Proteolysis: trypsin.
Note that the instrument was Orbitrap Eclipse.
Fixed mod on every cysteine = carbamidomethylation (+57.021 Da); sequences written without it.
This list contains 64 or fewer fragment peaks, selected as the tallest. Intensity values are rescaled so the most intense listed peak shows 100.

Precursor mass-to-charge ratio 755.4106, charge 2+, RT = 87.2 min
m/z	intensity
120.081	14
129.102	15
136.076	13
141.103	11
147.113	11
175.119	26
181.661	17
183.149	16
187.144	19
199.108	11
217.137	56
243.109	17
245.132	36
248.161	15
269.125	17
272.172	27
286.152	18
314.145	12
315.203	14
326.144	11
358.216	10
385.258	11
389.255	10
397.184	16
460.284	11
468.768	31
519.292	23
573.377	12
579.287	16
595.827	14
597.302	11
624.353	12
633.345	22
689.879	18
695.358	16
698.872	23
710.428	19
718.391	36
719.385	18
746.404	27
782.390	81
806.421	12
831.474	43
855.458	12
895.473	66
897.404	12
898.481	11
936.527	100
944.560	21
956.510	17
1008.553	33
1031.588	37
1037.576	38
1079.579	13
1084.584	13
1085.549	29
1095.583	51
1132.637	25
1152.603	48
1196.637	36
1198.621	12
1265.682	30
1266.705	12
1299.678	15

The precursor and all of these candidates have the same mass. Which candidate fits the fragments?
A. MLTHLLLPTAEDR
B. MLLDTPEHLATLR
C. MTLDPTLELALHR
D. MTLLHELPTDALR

Candidate B. Matched b and y ions: 6 for A, 15 for B, 4 for C and 2 for D.

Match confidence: near certain, 99%
Marked peaks: y1 175.119, int TP 199.108, a2 217.137, b2 245.132, b3 358.216, y3 389.255, y4 460.284, y8^2 468.768, y9^2 519.292, y5 573.377, y11^2 633.345, y12^2 689.879, y6 710.428, parent-H2O^2 746.404, y8 936.527, y9 1037.576, y10 1152.603, y11 1265.682